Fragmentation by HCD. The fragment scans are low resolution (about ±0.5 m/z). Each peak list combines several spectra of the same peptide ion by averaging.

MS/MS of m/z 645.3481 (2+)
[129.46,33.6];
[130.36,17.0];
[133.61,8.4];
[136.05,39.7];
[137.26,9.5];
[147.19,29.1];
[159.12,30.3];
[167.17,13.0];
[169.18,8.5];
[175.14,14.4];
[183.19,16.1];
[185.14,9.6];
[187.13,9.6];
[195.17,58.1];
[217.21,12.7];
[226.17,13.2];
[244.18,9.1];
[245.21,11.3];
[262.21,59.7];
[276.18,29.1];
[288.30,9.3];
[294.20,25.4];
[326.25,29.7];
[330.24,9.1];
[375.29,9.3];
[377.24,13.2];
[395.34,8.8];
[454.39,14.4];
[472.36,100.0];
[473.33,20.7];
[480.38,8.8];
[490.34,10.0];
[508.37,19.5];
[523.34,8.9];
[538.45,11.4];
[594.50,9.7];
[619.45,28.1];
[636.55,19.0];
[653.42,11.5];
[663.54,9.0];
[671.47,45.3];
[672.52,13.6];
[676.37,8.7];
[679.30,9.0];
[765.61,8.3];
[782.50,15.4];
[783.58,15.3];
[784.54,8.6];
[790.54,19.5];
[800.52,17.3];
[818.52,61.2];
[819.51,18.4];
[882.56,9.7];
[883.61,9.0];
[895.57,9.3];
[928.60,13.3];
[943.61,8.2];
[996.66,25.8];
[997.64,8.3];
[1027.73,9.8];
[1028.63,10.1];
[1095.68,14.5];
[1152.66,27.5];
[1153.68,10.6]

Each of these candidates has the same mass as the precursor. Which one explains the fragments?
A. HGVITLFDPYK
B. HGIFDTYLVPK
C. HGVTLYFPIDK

Choose C, HGVTLYFPIDK. Matched b and y ion counts: 10 for A, 8 for B and 17 for C.

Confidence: 0.99
Annotated peaks: {"147.19": "y1", "262.21": "y2", "375.29": "y3", "472.36": "y4", "619.45": "y5", "782.50": "y6", "895.57": "y7", "996.66": "y8", "1095.68": "y9", "1152.66": "y10", "195.17": "b2", "294.20": "b3", "395.34": "b4", "508.37": "b5", "671.47": "b6", "818.52": "b7", "1028.63": "b9", "244.18": "y2-H2O", "245.21": "y2-NH3", "454.39": "y4-H2O", "276.18": "b3-H2O", "377.24": "b4-H2O", "490.34": "b5-H2O", "653.42": "b6-H2O", "800.52": "b7-H2O", "167.17": "a2", "480.38": "a5", "790.54": "a7", "636.55": "p-H2O++", "136.05": "imm Y", "473.33": "y4 isotope", "672.52": "b6 isotope", "819.51": "b7 isotope", "997.64": "y8 isotope", "1153.68": "y10 isotope"}